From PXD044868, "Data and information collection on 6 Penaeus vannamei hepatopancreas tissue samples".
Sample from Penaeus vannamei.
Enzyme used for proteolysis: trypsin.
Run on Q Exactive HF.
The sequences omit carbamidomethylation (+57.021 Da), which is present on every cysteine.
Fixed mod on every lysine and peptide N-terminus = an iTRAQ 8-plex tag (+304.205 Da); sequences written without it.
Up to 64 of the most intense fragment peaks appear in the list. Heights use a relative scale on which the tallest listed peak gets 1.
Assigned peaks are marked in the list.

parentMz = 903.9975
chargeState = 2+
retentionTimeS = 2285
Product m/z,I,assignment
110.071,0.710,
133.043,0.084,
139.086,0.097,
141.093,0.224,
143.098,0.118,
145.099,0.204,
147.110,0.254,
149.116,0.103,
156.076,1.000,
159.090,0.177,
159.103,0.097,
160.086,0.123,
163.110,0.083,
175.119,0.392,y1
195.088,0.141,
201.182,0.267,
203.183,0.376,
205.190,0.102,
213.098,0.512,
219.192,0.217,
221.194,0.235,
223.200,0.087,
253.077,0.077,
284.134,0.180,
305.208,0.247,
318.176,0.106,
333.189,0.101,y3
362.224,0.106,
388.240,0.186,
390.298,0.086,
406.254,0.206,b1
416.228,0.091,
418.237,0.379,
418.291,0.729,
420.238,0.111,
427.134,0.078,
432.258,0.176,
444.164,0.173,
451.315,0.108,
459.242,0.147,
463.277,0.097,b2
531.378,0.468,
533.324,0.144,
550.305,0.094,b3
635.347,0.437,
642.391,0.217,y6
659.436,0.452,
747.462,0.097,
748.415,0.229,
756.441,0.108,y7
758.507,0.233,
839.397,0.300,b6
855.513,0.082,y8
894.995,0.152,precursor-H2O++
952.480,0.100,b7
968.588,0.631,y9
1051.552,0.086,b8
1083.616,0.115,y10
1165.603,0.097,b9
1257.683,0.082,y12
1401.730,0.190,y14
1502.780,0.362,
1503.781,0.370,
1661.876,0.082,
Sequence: TGSSSN(deam)LVNPVLSAR [50%] / TGSSSN(deam)IVNPVLSAR [50%]
Mass alone cannot separate the I and L versions.
Precursor neutral mass: 1805.980 Da